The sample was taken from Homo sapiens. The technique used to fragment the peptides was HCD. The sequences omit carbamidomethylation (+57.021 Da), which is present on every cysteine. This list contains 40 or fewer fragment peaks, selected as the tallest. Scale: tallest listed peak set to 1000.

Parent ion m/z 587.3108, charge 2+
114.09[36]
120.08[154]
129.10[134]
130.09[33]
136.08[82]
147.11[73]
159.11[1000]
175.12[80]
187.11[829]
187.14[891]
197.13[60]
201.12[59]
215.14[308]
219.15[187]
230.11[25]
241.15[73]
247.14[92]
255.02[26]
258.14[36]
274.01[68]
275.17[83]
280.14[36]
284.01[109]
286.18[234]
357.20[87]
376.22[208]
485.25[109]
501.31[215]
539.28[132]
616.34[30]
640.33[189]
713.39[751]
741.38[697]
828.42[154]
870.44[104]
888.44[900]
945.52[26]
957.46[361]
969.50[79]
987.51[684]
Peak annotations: 147.11 is y1 | 275.17 is y2 | 376.22 is y3 | 539.28 is y4 | 640.33 is y5 | 741.38 is y6 | 888.44 is y7 | 987.51 is y8 | 187.11 is b2 | 286.18 is b3 | 129.10 is y1-18 | 130.09 is y1-17 | 258.14 is y2-17 | 870.44 is y7-18 | 969.50 is y8-18 | 485.25 is y8-18^2+ | 159.11 is a2 | 219.15 is internal-VF-28 | 230.11 is internal-TQ | 247.14 is internal-VF | 120.08 is Imm-F | 136.08 is Imm-Y
First choice: SVVFTTYTQK
Chance of being right: 99%
Modified residues: none | Chemical formula: C54H84N12O17 | Monoisotopic mass: 1172.6077 Da | Precursor mass error: -0.6 ppm | Matched intensity: 64% | Neutral mass: 1172.607 Da | Order taken from the database: S1-V2